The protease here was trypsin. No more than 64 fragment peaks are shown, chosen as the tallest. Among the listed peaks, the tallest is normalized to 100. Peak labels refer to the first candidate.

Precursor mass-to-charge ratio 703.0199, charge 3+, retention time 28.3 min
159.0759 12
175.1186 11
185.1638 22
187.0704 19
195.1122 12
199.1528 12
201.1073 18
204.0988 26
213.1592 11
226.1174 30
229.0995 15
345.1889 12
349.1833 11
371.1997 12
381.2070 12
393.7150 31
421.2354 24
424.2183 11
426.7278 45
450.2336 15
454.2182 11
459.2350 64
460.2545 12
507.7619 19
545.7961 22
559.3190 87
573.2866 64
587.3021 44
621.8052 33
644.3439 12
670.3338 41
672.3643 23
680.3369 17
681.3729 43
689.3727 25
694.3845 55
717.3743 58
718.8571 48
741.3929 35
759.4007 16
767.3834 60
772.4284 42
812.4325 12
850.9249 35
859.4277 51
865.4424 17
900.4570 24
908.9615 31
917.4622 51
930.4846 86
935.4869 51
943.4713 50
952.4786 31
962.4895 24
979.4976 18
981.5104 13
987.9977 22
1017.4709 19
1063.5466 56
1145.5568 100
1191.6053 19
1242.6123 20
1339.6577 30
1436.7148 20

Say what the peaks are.
204.0988,y2
865.4424,y9
962.4895,y10
689.3727,b6
345.1889,b6^2
393.7150,b7^2
917.4622,b8
459.2350,b8^2
507.7619,b9^2
1145.5568,b10
573.2866,b10^2
1242.6123,b11
621.8052,b11^2
1339.6577,b12
670.3338,b12^2
1436.7148,b13
718.8571,b13^2
767.3834,b14^2
859.4277,b16^2
908.9615,b17^2
952.4786,b18^2
987.9977,b19^2
187.0704,y2-NH3
450.2336,b8-H2O^2
943.4713,b18-H2O^2
159.0759,internal SA
195.1122,internal PP
226.1174,internal PQ
229.0995,internal PM
424.2183,internal PTPQ

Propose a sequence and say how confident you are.
KHPTPQPMPMPPPPPSVSAN
Match probability: 99%

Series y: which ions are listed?
y2, y9 and y10.